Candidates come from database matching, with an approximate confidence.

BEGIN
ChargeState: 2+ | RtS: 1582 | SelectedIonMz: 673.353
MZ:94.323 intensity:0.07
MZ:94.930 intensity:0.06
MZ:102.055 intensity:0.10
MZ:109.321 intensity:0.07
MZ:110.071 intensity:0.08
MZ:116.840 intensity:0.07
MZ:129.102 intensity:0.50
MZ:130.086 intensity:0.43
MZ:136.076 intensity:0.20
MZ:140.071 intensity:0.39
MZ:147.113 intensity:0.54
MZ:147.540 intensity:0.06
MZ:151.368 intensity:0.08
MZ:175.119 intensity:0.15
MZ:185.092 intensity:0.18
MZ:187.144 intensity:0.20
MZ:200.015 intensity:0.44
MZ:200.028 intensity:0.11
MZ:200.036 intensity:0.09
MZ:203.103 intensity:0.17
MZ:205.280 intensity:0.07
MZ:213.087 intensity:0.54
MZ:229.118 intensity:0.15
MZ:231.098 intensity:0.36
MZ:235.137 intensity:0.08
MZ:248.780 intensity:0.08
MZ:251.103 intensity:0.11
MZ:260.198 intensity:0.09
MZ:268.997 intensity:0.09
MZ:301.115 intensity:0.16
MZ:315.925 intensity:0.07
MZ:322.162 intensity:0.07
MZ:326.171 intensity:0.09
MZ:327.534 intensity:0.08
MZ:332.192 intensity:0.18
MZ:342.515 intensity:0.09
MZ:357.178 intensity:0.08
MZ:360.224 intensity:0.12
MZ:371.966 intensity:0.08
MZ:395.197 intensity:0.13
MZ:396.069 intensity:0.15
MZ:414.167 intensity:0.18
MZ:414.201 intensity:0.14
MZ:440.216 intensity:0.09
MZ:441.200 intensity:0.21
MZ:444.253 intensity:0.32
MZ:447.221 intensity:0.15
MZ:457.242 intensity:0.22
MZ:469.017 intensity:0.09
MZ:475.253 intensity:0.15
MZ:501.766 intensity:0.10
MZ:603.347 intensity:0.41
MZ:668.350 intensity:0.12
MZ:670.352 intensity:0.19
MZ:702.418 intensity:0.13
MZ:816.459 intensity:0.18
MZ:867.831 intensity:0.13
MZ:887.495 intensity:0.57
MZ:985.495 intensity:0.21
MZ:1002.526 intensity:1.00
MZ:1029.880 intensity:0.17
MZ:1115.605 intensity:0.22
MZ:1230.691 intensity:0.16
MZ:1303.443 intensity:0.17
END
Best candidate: ETIDANVKDNVK (almost certain, 99%)
Mods: none | Theoretical neutral mass: 1344.6885 Da | Intensity explained: 58% | Bonds covered: 9 of 11 | Precursor neutral mass: 1344.691 Da
Ion assignments: {"147.113": "y1", "360.224": "y3", "475.253": "y4", "603.347": "y5", "702.418": "y6", "816.459": "y7", "887.495": "y8", "444.253": "y8^2", "1002.526": "y9", "501.766": "y9^2", "1115.605": "y10", "231.098": "b2", "129.102": "y1-H2O", "130.086": "y1-NH3", "457.242": "y4-H2O", "985.495": "y9-NH3", "213.087": "b2-H2O", "326.171": "b3-H2O", "441.200": "b4-H2O", "102.055": "a1", "203.103": "a2", "229.118": "internal-ID", "301.115": "internal-DAN", "414.201": "internal-IDAN"}

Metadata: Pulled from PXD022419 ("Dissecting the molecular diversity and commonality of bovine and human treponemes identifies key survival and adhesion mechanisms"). The sample: organism: Treponema phagedenis; material: cell pellet. The sample was digested using trypsin. Analysis was carried out on Q Exactive.